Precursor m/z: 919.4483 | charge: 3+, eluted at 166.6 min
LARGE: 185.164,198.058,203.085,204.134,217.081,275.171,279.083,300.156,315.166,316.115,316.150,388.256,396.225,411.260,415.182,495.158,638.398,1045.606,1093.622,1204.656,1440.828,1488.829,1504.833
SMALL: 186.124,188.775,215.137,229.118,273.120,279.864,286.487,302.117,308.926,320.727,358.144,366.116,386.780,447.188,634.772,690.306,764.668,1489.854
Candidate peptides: {"MM[+15.9949]SEVIDAEVM[+15.9949]PGIQGGPLMHIIAGK": 0.55, "M[+15.9949]MSEVIDAEVM[+15.9949]PGIQGGPLMHIIAGK": 0.35}
The site of the modification is ambiguous.
Species: Chlorobaculum tepidum; Precursor neutral mass: 2755.323 Da
Peak labels (best match):
204.134	y2 +GK
275.171	y3 +A
388.256	y4 +I
638.398	y6 +HI
1093.622	y11
1488.829	y15
279.083	b2 +MM[+15.9949]
366.116	b3 +S
495.158	b4 +E
186.124	y2-H2O
1204.656	y12-NH3
302.117	b3-CH4SO
300.156	internal-IDA
316.115	internal-DAE
316.150	internal-SEV
396.225	internal-PGIQ
415.182	internal-DAEV
447.188	internal-AEVM[+15.9949]

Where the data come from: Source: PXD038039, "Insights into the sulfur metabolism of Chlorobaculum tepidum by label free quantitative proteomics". Organism of origin: Chlorobaculum tepidum TLS. The proteins were cleaved with trypsin. The spectra were recorded with HCD fragmentation.